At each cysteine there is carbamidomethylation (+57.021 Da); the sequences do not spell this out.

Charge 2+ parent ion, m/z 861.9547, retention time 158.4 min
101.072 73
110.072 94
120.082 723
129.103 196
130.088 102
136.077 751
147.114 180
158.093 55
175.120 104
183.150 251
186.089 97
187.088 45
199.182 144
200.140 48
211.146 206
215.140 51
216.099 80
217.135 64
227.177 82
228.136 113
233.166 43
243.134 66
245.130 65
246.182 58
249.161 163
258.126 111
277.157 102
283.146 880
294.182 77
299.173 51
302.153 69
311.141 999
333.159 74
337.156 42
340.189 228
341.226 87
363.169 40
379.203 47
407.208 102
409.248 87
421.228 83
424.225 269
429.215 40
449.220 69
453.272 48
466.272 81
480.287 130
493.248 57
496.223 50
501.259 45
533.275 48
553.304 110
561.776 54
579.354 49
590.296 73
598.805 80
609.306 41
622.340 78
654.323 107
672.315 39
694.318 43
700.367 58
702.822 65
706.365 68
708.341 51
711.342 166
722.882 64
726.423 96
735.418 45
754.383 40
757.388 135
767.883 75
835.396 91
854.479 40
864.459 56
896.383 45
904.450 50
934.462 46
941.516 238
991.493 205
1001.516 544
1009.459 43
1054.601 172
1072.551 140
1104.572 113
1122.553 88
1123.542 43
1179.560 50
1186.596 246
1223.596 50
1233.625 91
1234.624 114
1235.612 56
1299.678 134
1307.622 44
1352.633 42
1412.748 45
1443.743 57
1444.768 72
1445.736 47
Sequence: FYLINAPFGFSTAFK - high, 99%
Chemical formula: C87H119N17O20; Mass error: +7.6 ppm; Precursor neutral mass: 1721.895 Da
Assignments: 147.114 y1, 294.182 y2, 466.272 y4, 553.304 y5, 700.367 y6, 757.388 y7, 379.203 y7 2+, 904.450 y8, 1001.516 y9, 501.259 y9 2+, 1072.551 y10, 1186.596 y11, 1299.678 y12, 1412.748 y13, 311.141 b2, 424.225 b3, 129.103 y1-H2O, 130.088 y1-NH3, 277.157 y2-NH3, 283.146 a2, 158.093 int(NA-CO), 186.089 int(NA), 199.182 int(LI-CO), 200.140 int(IN-CO), 217.135 int(PF-CO), 227.177 int(LI), 228.136 int(IN), 245.130 int(PF), 299.173 int(INA), 302.153 int(PFG), 449.220 int(PFGF), 120.082 F immonium, 136.077 Y immonium
Probable second peptide in the scan: YLPLELGVEAIDTMR, charge 2, m/z 860.46; its peaks: 175.120 y1, 407.208 y3, 835.396 y7, 991.493 y9, 1104.572 y10, 1233.625 y11

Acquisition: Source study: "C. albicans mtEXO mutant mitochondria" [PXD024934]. Sample origin: Candida albicans. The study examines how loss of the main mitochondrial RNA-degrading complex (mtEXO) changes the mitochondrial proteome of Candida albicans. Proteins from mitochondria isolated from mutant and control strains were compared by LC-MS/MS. Proteolytic enzyme: trypsin. The mass spectrometer used was LTQ Orbitrap Elite, with HCD as the fragmentation method.